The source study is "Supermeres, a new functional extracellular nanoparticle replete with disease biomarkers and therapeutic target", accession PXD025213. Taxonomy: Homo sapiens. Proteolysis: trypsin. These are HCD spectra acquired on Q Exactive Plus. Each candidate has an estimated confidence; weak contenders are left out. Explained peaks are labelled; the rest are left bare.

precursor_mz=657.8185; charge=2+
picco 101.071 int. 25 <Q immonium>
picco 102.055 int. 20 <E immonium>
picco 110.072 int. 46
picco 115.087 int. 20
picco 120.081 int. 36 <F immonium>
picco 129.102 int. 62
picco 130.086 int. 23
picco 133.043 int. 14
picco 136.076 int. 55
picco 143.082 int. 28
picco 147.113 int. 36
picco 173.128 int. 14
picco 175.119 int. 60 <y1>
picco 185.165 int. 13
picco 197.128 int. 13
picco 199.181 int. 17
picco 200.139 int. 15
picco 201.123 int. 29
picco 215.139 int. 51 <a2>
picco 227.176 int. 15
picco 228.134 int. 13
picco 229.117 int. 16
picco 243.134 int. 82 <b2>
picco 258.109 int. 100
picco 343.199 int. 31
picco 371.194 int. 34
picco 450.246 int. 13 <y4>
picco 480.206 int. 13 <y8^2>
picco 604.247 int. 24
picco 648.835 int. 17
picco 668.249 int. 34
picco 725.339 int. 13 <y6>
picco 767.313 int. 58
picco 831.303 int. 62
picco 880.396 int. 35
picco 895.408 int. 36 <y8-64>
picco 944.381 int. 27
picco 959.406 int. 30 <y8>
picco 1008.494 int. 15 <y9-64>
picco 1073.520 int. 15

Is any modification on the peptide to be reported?
Yes, it carries oxidation on M5 and oxidation on M6.

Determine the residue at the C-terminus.
Arginine (R)

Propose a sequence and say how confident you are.
- LEISM[Oxidation]M[Oxidation]QGFAR: 99%